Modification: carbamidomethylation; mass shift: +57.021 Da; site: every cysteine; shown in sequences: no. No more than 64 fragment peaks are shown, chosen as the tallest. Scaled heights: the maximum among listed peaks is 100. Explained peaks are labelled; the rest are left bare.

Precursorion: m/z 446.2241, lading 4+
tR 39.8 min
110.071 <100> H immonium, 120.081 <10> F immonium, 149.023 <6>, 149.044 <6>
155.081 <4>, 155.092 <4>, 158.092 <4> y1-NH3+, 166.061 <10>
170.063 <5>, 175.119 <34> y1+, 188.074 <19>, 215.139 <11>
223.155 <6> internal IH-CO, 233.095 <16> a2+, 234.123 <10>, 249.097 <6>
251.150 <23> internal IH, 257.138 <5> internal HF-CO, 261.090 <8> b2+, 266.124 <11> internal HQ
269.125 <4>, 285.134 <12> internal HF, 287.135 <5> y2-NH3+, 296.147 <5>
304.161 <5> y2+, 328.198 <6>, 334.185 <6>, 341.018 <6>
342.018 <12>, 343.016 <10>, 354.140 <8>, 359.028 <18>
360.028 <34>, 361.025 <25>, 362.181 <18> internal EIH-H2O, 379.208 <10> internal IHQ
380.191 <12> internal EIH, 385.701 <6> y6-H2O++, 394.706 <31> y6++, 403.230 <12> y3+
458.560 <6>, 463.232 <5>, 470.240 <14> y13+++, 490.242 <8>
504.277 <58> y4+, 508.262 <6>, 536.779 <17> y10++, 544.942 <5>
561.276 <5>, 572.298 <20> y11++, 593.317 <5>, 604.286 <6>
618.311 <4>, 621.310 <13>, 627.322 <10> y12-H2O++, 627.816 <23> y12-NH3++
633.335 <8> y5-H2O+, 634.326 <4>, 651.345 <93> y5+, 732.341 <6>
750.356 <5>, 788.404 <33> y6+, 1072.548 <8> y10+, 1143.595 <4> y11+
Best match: MEIHQAGGGIHFTVER [0.99]
Modified residues: none
Formula: C77H120N24O23S
Calculated monoisotopic mass: 1780.8679 Da
Precursor error: -0.3 ppm
Cleavages seen: 10 of 15
Protein match: Probable imidazolonepropionase (AMDHD1, Q96NU7)
Location: 110-125
Species: Homo sapiens
Precursor neutral mass: 1780.867 Da
Order not fixed by the main ion series: M1-E2, H4-Q5, G7-I10

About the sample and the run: Organism: Homo sapiens. How were the ions fragmented? By HCD.